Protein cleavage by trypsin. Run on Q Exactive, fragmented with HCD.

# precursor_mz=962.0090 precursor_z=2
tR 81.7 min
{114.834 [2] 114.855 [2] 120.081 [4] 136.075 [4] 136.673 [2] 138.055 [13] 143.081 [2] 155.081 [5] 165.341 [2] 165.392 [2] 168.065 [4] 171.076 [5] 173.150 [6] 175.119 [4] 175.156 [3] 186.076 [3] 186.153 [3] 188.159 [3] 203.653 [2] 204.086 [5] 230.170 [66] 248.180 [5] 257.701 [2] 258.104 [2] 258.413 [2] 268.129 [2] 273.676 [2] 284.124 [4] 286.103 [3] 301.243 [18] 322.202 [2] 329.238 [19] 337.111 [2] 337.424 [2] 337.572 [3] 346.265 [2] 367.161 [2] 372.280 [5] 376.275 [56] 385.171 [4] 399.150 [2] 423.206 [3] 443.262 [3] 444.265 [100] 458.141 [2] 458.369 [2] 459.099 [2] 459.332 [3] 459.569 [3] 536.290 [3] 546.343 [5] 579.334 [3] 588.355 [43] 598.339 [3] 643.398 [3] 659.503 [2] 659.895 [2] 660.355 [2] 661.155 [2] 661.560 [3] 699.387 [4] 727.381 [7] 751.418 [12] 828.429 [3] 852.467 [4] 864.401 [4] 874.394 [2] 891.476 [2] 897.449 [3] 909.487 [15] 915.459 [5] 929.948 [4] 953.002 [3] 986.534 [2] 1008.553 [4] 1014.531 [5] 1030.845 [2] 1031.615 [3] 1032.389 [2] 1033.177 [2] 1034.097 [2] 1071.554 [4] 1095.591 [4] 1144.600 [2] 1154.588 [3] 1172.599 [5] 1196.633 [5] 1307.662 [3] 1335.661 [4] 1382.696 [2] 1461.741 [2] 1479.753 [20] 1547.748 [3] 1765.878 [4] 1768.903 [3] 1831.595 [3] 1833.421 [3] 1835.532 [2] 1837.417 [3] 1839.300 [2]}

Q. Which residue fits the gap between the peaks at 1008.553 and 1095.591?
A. The peaks are 87.038 apart, matching serine (S) with residue mass 87.032.

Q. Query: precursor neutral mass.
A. 1922.003 Da, obtained as 2 × (m/z − 1.00728).

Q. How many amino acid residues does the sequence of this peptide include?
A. Peptide length = 14 residues.

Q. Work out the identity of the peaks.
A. 136.075 -> Y immonium, 155.081 -> internal PG, 230.170 -> tag ion, 284.124 -> internal PGE, 301.243 -> a1+, 329.238 -> b1+, 376.275 -> y1+, 385.171 -> internal PGET, 399.150 -> internal DPGE, 444.265 -> b2+, 588.355 -> y3+, 598.339 -> b4+, 699.387 -> a5+, 727.381 -> b5+, 751.418 -> y4+, 828.429 -> b6+, 852.467 -> y5+, 891.476 -> y6-H2O+, 897.449 -> b7-H2O+, 909.487 -> y6+, 915.459 -> b7+, 953.002 -> parent-H2O++, 986.534 -> a8+, 1008.553 -> y7+, 1014.531 -> b8+, 1071.554 -> b9+, 1095.591 -> y8+, 1144.600 -> a10+, 1154.588 -> b10-H2O+, 1172.599 -> b10+, 1196.633 -> y9+, 1307.662 -> y10-H2O+, 1335.661 -> b11+, 1382.696 -> y11+, 1461.741 -> y12-H2O+, 1479.753 -> y12+, 1547.748 -> b13+

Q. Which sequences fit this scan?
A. (+229.16)-VDPGETSVGTYPDK(+229.16)
How sure: high

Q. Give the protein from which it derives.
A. Ankyrin repeat and LEM domain-containing protein 2 (Ankle2, Q6P1H6), residues 696 to 709.